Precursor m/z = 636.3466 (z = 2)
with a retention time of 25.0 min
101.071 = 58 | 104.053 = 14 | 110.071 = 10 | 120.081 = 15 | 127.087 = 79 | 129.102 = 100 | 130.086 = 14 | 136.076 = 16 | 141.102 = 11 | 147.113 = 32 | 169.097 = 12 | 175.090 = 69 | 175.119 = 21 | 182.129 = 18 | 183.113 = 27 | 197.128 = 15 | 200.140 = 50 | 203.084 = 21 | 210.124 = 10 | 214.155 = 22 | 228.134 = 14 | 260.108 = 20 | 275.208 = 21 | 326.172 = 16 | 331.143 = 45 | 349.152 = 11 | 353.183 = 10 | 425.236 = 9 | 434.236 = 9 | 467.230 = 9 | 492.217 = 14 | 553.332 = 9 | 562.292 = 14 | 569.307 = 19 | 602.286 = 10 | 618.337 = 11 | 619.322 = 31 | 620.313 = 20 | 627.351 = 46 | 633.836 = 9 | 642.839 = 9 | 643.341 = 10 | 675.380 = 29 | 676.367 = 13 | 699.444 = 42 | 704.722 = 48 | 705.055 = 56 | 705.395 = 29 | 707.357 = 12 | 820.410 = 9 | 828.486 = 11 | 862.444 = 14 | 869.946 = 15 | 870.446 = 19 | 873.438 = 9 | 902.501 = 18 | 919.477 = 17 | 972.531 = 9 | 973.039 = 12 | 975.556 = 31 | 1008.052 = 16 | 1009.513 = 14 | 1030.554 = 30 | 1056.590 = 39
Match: QIEQEIVEVGK
Conf.: tentative, 60%
Next best: anything else, tentative, 40%
Measured neutral mass: 1270.679 Da
Annotation:
101.071 = 58 = a1 | 104.053 = 14 = ? | 110.071 = 10 = ? | 120.081 = 15 = ? | 127.087 = 79 = ? | 129.102 = 100 = y1-H2O | 130.086 = 14 = y1-NH3 | 136.076 = 16 = ? | 141.102 = 11 = ? | 147.113 = 32 = y1 | 169.097 = 12 = ? | 175.090 = 69 = ? | 175.119 = 21 = ? | 182.129 = 18 = ? | 183.113 = 27 = ? | 197.128 = 15 = ? | 200.140 = 50 = ? | 203.084 = 21 = ? | 210.124 = 10 = ? | 214.155 = 22 = a2 | 228.134 = 14 = ? | 260.108 = 20 = ? | 275.208 = 21 = ? | 326.172 = 16 = ? | 331.143 = 45 = ? | 349.152 = 11 = ? | 353.183 = 10 = b3-H2O | 425.236 = 9 = ? | 434.236 = 9 = ? | 467.230 = 9 = ? | 492.217 = 14 = ? | 553.332 = 9 = ? | 562.292 = 14 = ? | 569.307 = 19 = ? | 602.286 = 10 = ? | 618.337 = 11 = ? | 619.322 = 31 = ? | 620.313 = 20 = ? | 627.351 = 46 = precursor-H2O++ | 633.836 = 9 = ? | 642.839 = 9 = ? | 643.341 = 10 = ? | 675.380 = 29 = ? | 676.367 = 13 = ? | 699.444 = 42 = ? | 704.722 = 48 = ? | 705.055 = 56 = ? | 705.395 = 29 = ? | 707.357 = 12 = ? | 820.410 = 9 = ? | 828.486 = 11 = ? | 862.444 = 14 = ? | 869.946 = 15 = ? | 870.446 = 19 = ? | 873.438 = 9 = ? | 902.501 = 18 = ? | 919.477 = 17 = ? | 972.531 = 9 = ? | 973.039 = 12 = ? | 975.556 = 31 = ? | 1008.052 = 16 = ? | 1009.513 = 14 = ? | 1030.554 = 30 = y9 | 1056.590 = 39 = ?

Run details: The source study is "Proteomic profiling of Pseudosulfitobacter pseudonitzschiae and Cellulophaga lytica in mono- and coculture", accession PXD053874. Organisms in this study: Cellulophaga lytica and Pseudosulfitobacter pseudonitzschiae. Recorded for this sample: material: cells from agar colonies; medium: RMAR agar (1.2% agar). The digestion used trypsin. The instrument was Orbitrap Exploris 480, and the fragmentation method was HCD.